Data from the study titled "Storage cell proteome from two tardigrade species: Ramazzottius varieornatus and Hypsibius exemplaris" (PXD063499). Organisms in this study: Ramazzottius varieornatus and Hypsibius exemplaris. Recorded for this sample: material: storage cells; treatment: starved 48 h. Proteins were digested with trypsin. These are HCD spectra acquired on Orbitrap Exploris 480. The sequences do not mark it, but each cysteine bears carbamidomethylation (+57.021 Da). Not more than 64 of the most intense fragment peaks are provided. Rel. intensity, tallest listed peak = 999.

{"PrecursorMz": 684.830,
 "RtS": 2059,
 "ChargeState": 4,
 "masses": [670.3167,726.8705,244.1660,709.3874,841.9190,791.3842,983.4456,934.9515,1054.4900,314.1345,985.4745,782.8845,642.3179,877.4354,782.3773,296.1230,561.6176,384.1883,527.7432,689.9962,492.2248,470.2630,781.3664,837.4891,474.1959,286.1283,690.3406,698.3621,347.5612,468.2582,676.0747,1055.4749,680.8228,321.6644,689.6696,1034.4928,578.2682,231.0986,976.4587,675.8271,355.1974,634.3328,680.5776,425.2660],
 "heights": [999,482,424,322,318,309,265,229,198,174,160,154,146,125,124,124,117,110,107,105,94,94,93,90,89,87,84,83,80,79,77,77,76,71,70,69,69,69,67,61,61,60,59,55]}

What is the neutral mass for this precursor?
With 1.00728 as the proton mass, (m/z − 1.00728) × 4 = 2735.291 Da.

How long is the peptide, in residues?
26 residues.

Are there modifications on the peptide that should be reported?
None.

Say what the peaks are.
int(TE) 231.0986, y2 244.1660, b5^2+ 286.1283, int(PTD-H2O) 296.1230, int(PTD) 314.1345, y7^2+ 355.1974, b7^2+ 384.1883, int(DRPV) 468.2582, y4 470.2630, b4 474.1959, b9^2+ 492.2248, b10^2+ 527.7432, y16^3+ 561.6176, b11^2+ 578.2682, a6 642.3179, b6 670.3167, p-NH3^4+ 680.5776, p-NH3^4+ iso1 680.8228, y20^3+ 689.6696, y13^2+ 698.3621, y7 709.3874, y14^2+ 726.8705, y15-NH3^2+ 782.8845, y15^2+ 791.3842, y8 837.4891, y16^2+ 841.9190, y17^2+ 877.4354, y18^2+ 934.9515, y19-H2O^2+ 976.4587, b9 983.4456, y19^2+ 985.4745, b10 1054.4900

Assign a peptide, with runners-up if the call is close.
#1 SDDRPVPTDATEGEEGDKKPAAPEPK (confident)